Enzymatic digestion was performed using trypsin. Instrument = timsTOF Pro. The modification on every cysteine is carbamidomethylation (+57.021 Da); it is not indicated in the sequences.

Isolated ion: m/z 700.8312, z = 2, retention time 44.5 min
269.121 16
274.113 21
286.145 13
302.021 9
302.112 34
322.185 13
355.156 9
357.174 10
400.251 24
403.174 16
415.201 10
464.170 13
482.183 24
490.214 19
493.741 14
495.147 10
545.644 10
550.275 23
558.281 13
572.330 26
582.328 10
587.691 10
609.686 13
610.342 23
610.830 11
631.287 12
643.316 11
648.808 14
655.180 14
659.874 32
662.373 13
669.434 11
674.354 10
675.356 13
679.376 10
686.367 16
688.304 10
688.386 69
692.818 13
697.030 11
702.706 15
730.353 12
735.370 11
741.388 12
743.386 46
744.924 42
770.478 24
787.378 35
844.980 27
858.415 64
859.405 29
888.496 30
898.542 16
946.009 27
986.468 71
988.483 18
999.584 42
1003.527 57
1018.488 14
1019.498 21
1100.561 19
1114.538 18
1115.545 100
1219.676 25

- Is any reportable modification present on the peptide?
  Nope.

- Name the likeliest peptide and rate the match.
  DWLQDGNHLFR
Confidence: 0.99

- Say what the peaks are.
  {"986.47": "y8", "858.42": "y7", "743.39": "y6", "302.11": "b2", "572.33": "y4", "550.28": "y9(2+)", "274.11": "a2", "686.37": "y5", "493.74": "y8(2+)", "322.19": "y2", "643.32": "y10(2+)", "415.20": "b3", "357.17": "int(LQD)"}
Looks chimeric with: VNNASLIGLGYTQTLRPGVK (3+, m/z 701.06): y4 400.25, y6 669.43, y7 770.48, y8 898.54, y9 999.58, y11 1219.68